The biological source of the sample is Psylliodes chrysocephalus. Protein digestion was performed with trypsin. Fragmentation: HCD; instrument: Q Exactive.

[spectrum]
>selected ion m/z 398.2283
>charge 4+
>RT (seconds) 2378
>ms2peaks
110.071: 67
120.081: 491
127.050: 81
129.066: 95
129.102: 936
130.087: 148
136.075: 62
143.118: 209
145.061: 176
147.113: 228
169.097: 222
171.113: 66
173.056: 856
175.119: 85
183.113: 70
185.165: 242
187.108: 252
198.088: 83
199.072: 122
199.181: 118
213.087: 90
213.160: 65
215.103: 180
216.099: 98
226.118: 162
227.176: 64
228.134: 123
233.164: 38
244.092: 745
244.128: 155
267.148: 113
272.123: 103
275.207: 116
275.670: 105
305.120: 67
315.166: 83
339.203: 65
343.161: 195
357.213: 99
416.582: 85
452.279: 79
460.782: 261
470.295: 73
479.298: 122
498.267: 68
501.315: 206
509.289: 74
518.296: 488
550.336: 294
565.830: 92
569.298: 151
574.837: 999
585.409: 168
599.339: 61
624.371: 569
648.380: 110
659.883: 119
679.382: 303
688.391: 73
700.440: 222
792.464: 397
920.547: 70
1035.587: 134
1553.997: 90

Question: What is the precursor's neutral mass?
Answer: That works out to 1588.884 Da: (m/z − 1.00728) × 4.

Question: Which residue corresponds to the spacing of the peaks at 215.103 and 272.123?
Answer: The difference is 57.020, which corresponds to glycine (G), residue mass 57.021.

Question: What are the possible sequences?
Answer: VDGAVLDKLEAGFKK (very strong)

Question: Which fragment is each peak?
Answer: 120.081 = immonium F; 129.066 = int. GA; 129.102 = y(1)-H2O; 130.087 = y(1)-NH3; 143.118 = int. AV-CO; 145.061 = int. DG-CO; 147.113 = y(1); 171.113 = int. AV; 173.056 = int. DG; 185.165 = int. VL-CO; 187.108 = a(2); 213.160 = int. VL; 215.103 = b(2); 228.134 = int. GAV; 244.092 = int. DGA; 244.128 = a(3); 272.123 = b(3); 275.207 = y(2); 275.670 = y(5)++; 315.166 = a(4); 343.161 = b(4); 357.213 = int. LDK; 416.582 = y(11)+++; 460.782 = y(8)++; 470.295 = int. LDKL; 479.298 = y(4); 509.289 = y(9)-H2O++; 518.296 = y(9)++; 550.336 = y(5); 565.830 = y(10)-H2O++; 574.837 = y(10)++; 624.371 = y(11)++; 659.883 = y(12)++; 679.382 = y(6); 688.391 = y(13)++; 792.464 = y(7); 920.547 = y(8); 1035.587 = y(9)

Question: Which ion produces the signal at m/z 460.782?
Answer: m/z 460.782 is y(8)++: the last 8 residues (KLEAGFKK), charge 2+.

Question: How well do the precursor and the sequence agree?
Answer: The mass error is +1.0 ppm, as the calculated m/z is 398.2279.